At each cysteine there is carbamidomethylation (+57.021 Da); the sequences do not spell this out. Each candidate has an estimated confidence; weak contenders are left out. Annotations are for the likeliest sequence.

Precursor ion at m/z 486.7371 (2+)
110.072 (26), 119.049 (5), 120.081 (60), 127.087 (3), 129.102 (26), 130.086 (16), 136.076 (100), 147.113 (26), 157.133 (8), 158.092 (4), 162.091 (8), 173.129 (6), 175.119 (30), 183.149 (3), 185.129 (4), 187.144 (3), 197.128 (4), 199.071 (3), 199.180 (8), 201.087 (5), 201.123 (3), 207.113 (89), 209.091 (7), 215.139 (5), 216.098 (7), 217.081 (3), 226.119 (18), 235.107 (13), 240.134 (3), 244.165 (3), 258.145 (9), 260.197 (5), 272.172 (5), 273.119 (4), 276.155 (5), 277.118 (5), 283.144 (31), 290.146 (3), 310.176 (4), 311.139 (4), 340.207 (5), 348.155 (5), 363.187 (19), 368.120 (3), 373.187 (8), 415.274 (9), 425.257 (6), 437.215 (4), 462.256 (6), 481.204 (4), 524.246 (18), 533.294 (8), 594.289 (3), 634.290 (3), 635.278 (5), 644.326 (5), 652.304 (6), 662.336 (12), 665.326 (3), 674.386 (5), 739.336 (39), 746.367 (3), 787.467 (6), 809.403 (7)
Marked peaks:
y1 +K 147.113
y2 +E 276.155
y3 +S 363.187
y4 +V 462.256
y5 +A 533.294
y6 +E 662.336
y7 +F 809.403
b2 +YF 311.139
y1-H2O 129.102
y1-NH3 130.086
y2-H2O 258.145
y6-H2O 644.326
a2 283.144
int. FEA 348.155
imm. F 120.081
imm. Y 136.076
Best hit: YFEAVSEK 99%
Monoisotopic mass: 971.4600 Da
Precursor mass error: -0.4 ppm
Explained intensity: 44%
Cleavages seen: 7 of 7
Order not fixed by the main ion series: none

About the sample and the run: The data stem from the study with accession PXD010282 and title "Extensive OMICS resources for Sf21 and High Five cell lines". Species in the dataset: Spodoptera frugiperda and Trichoplusia ni. Protease used: trypsin. The peak lists were processed by MaxQuant, which moves fragments of known charge to their 1+ m/z.